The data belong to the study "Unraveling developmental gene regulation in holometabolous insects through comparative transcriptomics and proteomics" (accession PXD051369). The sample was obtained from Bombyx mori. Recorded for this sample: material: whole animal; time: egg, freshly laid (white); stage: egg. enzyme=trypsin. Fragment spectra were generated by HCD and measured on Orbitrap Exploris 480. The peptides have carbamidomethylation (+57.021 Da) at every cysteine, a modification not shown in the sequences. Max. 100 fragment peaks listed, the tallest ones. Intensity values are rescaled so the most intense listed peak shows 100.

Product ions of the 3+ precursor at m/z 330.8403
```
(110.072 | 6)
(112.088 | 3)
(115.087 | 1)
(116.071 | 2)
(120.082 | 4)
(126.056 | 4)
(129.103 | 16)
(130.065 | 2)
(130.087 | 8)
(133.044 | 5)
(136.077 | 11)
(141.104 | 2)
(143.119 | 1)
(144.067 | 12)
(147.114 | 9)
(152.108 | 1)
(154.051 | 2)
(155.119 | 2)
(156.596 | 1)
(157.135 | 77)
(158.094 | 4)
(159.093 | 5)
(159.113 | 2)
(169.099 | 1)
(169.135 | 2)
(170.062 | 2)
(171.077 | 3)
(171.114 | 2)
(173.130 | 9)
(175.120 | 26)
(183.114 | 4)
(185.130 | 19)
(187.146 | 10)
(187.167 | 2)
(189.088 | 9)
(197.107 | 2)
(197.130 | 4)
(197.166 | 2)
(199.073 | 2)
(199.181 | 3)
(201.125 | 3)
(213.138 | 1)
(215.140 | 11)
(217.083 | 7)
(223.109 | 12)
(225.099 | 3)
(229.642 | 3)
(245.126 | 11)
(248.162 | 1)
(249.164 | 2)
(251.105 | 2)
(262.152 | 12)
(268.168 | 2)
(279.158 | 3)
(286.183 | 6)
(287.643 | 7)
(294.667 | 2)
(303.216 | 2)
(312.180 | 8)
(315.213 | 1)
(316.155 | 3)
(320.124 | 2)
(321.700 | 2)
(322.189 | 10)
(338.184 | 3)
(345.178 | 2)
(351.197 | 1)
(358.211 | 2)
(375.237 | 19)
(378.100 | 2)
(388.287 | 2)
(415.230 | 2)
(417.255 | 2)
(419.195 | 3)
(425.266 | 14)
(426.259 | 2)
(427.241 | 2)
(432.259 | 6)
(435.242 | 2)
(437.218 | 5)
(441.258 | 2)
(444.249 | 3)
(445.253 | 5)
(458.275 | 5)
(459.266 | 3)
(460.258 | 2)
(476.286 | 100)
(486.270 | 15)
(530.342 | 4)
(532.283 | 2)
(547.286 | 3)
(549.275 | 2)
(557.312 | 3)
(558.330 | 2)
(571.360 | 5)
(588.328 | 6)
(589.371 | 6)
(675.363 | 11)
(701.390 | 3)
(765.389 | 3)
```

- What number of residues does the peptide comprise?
  Number of residues: 8.

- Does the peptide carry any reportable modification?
  None to report.

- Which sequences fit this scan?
  DTVSYLHR
Reliability: almost certain, 99%

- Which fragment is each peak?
  110.072 H immonium
112.088 R-17 immonium
136.077 Y immonium
156.596 y2^2+
158.094 y1-17
175.120 y1
189.088 a2
199.073 b2-18
213.138 y3^2+
217.083 b2
294.667 y4^2+
312.180 y2
316.155 b3
338.184 y5^2+
425.266 y3
588.328 y4
675.363 y5

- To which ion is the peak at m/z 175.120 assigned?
  m/z 175.120, ion y1, the last residue (R), charge 1+.

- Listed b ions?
  b2 and b3.

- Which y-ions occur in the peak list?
  y1, y2, y3, y4 and y5.